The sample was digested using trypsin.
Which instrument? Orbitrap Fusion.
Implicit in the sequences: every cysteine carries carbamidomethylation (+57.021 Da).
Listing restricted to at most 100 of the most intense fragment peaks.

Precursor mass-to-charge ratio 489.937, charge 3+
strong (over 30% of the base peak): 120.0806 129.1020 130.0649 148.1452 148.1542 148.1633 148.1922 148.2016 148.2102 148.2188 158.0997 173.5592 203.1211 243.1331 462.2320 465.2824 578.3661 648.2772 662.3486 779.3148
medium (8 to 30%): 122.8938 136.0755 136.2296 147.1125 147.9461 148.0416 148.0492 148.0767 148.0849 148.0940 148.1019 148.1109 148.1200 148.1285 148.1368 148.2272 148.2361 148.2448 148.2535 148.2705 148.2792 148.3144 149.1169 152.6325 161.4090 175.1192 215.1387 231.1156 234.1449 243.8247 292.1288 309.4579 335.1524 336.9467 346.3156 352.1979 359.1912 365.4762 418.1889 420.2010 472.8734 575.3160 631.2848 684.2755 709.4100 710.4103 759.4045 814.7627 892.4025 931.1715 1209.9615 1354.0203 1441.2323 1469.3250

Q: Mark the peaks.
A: 462.2320 -> y5, 129.1020 -> y1-H2O, 465.2824 -> b4, 578.3661 -> b5, 662.3486 -> y7, 352.1979 -> b3, 215.1387 -> b2, 147.1125 -> y1, 575.3160 -> y6, 759.4045 -> y8, 709.4100 -> b6, 234.1449 -> y2

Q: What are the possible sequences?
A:
* LTHLLMPSLGGNSK: 99%

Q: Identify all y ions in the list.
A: y1, y2, y5, y6, y7 and y8.

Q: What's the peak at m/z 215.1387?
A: Identity of m/z 215.1387: b2 - the first 2 residues (LT), charge 1+.